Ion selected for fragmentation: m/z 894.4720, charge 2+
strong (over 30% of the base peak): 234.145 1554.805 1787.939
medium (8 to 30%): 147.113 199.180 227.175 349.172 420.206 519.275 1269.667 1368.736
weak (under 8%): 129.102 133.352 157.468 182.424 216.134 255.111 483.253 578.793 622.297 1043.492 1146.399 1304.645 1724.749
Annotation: y1 147.113; y2 234.145; y3 349.172; y4 420.206; y5 519.275; y12 1304.645; b2 227.175; b9 1043.492; b10(2+) 578.793; b11 1269.667; b12 1368.736; b14 1554.805; y1-H2O 129.102; y2-H2O 216.134; a2 199.180; precursor 1787.939
Top candidate: ILEQAGC[+57.0215]RDIIVADSK (almost certain, 99%)
Calculated mass: 1786.9247 Da
Precursor mass error: +2.6 ppm
Intensity explained: 91%
Measured neutral mass: 1786.929 Da

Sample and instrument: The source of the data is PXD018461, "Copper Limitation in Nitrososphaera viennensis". Sampled organism(s): Nitrososphaera viennensis EN76. Sample conditions: strain: EN76; material: cells; treatment: copper limitation (TETA chelator); time: 13 days; extract: TRIzol protein extract. Enzyme used for proteolysis: trypsin. The experiment used Q Exactive Plus as its mass spectrometer. Fragment peaks have been charge-reduced to 1+ wherever their charge could be determined.